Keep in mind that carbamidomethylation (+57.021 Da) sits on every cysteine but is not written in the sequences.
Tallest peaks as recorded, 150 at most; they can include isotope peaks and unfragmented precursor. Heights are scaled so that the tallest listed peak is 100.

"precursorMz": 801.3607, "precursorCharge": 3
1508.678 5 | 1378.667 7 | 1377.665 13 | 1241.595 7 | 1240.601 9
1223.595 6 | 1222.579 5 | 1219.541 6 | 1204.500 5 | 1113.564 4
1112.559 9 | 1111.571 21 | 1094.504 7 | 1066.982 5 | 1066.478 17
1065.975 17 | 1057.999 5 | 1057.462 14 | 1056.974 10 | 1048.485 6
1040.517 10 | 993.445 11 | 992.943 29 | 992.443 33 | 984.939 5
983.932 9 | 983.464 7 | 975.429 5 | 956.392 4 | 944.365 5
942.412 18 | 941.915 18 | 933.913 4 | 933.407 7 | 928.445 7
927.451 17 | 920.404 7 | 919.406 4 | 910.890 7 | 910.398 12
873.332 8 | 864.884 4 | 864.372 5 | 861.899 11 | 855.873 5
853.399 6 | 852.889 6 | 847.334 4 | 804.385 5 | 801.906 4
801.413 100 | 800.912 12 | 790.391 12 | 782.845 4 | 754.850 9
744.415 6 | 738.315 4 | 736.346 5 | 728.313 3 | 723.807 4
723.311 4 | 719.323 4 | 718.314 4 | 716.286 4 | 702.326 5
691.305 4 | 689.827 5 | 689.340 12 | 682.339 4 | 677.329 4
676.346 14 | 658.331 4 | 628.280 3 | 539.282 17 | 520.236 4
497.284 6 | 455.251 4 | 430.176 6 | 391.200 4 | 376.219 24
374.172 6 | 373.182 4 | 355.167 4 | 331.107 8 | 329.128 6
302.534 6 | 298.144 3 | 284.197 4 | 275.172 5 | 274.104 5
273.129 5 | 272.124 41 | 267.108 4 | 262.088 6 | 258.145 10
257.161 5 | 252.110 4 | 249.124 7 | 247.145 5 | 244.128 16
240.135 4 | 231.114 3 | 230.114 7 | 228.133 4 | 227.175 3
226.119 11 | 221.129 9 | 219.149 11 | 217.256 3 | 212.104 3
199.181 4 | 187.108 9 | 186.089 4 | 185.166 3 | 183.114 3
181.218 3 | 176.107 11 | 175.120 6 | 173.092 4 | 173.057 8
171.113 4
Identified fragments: 275.172 is y2; 376.219 is y3; 539.282 is y4; 676.346 is y5; 790.391 is y6; 927.451 is y7; 1040.517 is y8; 1111.571 is y9; 1240.601 is y10; 1377.665 is y11; 689.340 is y11(2+); 1508.678 is y12; 754.850 is y12(2+); 804.385 is y13(2+); 861.899 is y14(2+); 941.915 is y15(2+); 992.443 is y16(2+); 1065.975 is y17(2+); 173.057 is b2; 272.124 is b3; 520.236 is b5; 738.315 is b13(2+); 257.161 is y2-H2O; 258.145 is y2-NH3; 658.331 is y5-H2O; 910.398 is y7-NH3; 1222.579 is y10-H2O; 1223.595 is y10-NH3; 852.889 is y14-H2O(2+); 933.407 is y15-NH3(2+); 983.932 is y16-NH3(2+); 1056.974 is y17-H2O(2+); 1057.462 is y17-NH3(2+); 244.128 is a3; 212.104 is int TQ-H2O; 219.149 is int VF-CO; 221.129 is int FT-CO; 230.114 is int TQ; 231.114 is int VM; 247.145 is int VF; 249.124 is int FT; 252.110 is int HN; 262.088 is int TC; 267.108 is int HE; 273.129 is b3 13C; 933.913 is y15-NH3(2+) 13C; 942.412 is y15(2+) 13C; 992.943 is y16(2+) 13C; 993.445 is y16(2+) 13C2; 1066.478 is y17(2+) 13C; 1066.982 is y17(2+) 13C2; 1241.595 is y10 13C; 1378.667 is y11 13C
Peptide call: GDVFTCS(fo)VMHEALHNHYTQK (90%)
PTMs: formylation on S7; Chemical formula: C103H152N30O33S2; Explained intensity: 56%; Measured neutral mass: 2401.060 Da

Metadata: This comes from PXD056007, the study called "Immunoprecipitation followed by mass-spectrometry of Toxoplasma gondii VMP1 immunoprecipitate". The sample derives from Toxoplasma gondii RH. Sample conditions: strain: RH TIR1; material: tachyzoites grown in human foreskin fibroblasts; genotype: parental (RHTIR1); treatment: no auxin (IAA); time: 48 h post-infection; extract: anti-HA immunoprecipitate. Digestion protease: trypsin. For these measurements the instrument was Q Exactive HF and fragmentation was done by HCD.